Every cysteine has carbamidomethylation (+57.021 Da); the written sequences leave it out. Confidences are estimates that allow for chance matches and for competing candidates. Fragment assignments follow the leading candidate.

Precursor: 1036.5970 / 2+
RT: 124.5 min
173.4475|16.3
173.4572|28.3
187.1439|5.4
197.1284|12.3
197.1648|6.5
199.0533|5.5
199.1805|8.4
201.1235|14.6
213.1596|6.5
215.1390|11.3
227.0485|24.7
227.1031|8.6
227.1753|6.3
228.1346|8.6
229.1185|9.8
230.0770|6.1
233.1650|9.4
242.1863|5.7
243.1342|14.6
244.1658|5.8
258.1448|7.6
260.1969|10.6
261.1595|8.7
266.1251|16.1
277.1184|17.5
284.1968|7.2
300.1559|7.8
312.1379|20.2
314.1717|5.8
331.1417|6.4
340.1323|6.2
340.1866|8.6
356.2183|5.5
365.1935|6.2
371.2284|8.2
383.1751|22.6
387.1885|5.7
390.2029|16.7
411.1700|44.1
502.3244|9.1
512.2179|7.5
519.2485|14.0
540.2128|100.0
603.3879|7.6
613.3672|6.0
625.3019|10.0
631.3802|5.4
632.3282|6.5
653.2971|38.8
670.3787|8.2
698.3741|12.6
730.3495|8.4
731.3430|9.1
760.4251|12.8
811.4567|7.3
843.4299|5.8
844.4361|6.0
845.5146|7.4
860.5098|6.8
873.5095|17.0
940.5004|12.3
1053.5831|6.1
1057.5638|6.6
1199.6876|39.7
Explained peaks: [(1199.6876, "y11"), (873.5095, "b7"), (760.4251, "b6"), (260.1969, "y2"), (502.3244, "y4"), (371.2284, "y3-H2O"), (603.3879, "a5"), (845.5146, "a7"), (860.5098, "y8"), (613.3672, "b5-H2O"), (242.1863, "b2"), (631.3802, "b5")]
What it could be:
* KLFEIEIPEITSGIIEIK	0.90
Precursor mass error: -1.1 ppm; Backbone bonds with an ion: 7 of 17; From protein: Transcription termination/antitermination protein NusA (nusA, D5RDJ3); Protein positions: 213-230; Observed mass: 2071.179 Da

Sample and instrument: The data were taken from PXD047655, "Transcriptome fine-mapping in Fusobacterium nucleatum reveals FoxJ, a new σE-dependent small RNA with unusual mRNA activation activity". The analysed material came from Fusobacterium nucleatum subsp. nucleatum ATCC 23726. Experimental condition: strain: ATCC 23726; material: cells; genome: NZ_CP028109.1. Proteolytic enzyme: trypsin. Recorded with HCD fragmentation (instrument: Orbitrap Fusion).